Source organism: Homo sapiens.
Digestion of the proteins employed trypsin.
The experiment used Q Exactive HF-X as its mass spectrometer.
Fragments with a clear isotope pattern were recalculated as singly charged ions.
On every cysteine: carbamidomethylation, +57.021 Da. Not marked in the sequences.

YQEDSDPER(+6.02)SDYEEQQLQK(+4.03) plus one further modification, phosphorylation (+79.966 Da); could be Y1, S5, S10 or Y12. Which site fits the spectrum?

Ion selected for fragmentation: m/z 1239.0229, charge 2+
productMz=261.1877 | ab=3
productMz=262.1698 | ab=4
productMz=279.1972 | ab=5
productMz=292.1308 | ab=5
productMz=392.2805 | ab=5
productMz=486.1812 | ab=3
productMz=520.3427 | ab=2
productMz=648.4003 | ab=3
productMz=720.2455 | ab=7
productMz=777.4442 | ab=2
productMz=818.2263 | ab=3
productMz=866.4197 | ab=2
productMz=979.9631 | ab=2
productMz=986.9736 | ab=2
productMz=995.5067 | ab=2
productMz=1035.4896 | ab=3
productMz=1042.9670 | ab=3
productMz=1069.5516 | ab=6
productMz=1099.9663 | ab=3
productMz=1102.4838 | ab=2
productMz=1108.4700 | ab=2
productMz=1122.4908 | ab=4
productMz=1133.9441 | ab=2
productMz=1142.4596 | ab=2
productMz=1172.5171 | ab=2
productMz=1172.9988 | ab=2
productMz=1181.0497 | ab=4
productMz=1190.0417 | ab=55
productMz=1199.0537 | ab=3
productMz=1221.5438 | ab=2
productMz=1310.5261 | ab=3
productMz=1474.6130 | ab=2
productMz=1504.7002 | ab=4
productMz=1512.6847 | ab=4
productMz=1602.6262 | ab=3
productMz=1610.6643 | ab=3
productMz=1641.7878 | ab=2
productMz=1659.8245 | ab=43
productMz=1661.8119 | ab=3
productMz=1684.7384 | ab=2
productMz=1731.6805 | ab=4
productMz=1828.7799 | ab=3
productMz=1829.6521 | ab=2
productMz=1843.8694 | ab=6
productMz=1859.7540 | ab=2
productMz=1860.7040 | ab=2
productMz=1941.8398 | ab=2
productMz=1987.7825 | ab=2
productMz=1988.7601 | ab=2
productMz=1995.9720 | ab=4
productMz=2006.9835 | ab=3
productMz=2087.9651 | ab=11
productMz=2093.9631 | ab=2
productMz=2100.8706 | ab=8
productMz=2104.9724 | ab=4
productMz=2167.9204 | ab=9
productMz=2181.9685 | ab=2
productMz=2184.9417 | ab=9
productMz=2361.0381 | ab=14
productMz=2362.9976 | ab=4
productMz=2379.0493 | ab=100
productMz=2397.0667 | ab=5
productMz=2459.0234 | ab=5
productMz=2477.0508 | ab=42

Localized to S5: YQEDS(+79.97)DPER(+6.02)SDYEEQQLQK(+4.03). The site that agrees with b2 at 292.1308 and y15 at 1941.8398 is S5 and not Y1. With the modification on S5 there is a fit to b6 at 818.2263 and y13 at 1659.8245; with it on S10 there is not. b6 at 818.2263, y8 at 1069.5516 and y13 at 1659.8245: consistent with S5, not with Y12.

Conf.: 99%
Labelled peaks: 261.19 y2-H2O | 262.17 y2-NH3 | 279.20 y2 | 292.13 b2 | 392.28 y3 | 520.34 y4 | 648.40 y5 | 720.25 b6-H3PO4 | 777.44 y6 | 818.23 b6 | 979.96 y16-H3PO4²⁺ | 1069.55 y8 | 1108.47 b9-H3PO4 | 1190.04 prec-H3PO4²⁺ | 1310.53 b11-H3PO4 | 1602.63 b13-H3PO4 | 1659.82 y13 | 1731.68 b14-H3PO4 | 1829.65 b14 | 1843.87 y15-H3PO4 | 1859.75 b15-H3PO4 | 1941.84 y15 | 1987.78 b16-H3PO4 | 2087.97 y17-H3PO4 | 2100.87 b17-H3PO4 | 2167.92 y17-H2O | 2477.05 prec